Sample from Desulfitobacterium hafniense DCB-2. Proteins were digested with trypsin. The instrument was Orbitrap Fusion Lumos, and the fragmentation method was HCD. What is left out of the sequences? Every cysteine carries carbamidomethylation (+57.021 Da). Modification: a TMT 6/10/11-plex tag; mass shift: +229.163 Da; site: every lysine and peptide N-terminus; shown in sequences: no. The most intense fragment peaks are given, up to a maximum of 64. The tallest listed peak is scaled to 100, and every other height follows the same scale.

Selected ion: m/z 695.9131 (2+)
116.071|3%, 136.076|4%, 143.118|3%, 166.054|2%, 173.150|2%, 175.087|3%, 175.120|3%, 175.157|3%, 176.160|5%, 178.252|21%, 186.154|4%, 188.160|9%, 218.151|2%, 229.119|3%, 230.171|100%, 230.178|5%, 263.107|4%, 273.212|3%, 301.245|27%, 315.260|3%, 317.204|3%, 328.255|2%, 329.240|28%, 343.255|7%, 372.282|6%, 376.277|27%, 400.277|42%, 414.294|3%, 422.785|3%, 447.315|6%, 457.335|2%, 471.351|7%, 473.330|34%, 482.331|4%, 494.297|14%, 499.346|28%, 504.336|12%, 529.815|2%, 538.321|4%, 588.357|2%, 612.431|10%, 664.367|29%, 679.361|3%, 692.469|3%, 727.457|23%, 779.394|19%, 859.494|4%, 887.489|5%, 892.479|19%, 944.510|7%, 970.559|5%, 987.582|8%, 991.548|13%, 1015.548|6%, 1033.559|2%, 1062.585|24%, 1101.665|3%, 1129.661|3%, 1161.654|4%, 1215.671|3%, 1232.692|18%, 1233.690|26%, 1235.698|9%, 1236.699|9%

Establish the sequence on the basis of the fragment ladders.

The 2+ precursor at m/z 695.9131 corresponds to a neutral mass of 1389.812 Da.

y ions: C-terminus first, starting mass water plus a proton (19.018):
y1 376.277: +357.259 = K(+229.16)
y2 447.315: +71.038 = A
y3 504.336: +57.021 = G
y4 664.367: +160.031 = C(+57.02)
y5 779.394: +115.027 = D
y6 892.479: +113.085 = L/I
y7 991.548: +99.069 = V
y8 1062.585: +71.037 = A
Last y -> MH+ (whole peptide): 328.23 = V with the terminal +229.16

b-ion ladder, read starting at the N-terminus, from a single proton (1.007):
b1 329.240: +328.233 = V with the terminal +229.16
b2 400.277: +71.037 = A
b3 499.346: +99.069 = V
b4 612.431: +113.085 = L/I
b5 727.457: +115.026 = D
b6 887.489: +160.032 = C(+57.02)
b7 944.510: +57.021 = G
b8 1015.548: +71.038 = A
From: last b ion; to: whole peptide (MH+ - H2O); difference: 357.26 = K(+229.16)

For the matched peptide, VAVLDCGAK, the calculated mass is 1389.806 Da. The mass differences alone cannot distinguish L from I.

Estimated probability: 0.99
Annotation:
y1	376.28
y2	447.32
y3	504.34
y4	664.37
y5	779.39
y6	892.48
y7	991.55
y8	1062.59
b1	329.24
b2	400.28
b3	499.35
b4	612.43
b5	727.46
b6	887.49
b7	944.51
b8	1015.55
a1	301.25
a2	372.28
a3	471.35
a6	859.49
internal-LD	229.12
cleaved tag	230.17